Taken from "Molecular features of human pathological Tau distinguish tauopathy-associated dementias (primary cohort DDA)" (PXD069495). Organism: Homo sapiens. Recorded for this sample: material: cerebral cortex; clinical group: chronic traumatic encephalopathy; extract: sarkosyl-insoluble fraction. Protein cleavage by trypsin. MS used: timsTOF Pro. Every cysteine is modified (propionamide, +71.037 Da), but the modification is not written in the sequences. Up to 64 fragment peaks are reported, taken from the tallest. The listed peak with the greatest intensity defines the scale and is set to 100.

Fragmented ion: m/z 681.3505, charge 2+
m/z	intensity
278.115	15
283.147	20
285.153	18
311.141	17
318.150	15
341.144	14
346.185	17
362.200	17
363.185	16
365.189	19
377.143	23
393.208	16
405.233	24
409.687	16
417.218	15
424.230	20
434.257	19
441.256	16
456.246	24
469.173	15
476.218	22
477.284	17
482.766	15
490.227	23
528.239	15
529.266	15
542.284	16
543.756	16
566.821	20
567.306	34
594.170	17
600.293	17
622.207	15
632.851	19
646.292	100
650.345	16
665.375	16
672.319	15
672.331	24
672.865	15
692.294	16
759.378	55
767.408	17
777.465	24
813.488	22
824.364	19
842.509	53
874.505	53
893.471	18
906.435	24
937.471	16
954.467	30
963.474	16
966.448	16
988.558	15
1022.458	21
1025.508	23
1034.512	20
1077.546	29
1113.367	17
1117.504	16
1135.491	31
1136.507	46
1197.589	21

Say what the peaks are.
y3 +QNR 417.218, y5 +ND 646.292, y6 +L 759.378, y7 +F 906.435, y9 +ND 1135.491, b4 456.246, y9-H2O 1117.504, prec-H2O++ 672.331, NDF internal 377.143, LNDF internal 490.227

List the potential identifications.
LLNDFLNDQNR
Posterior probability: 99%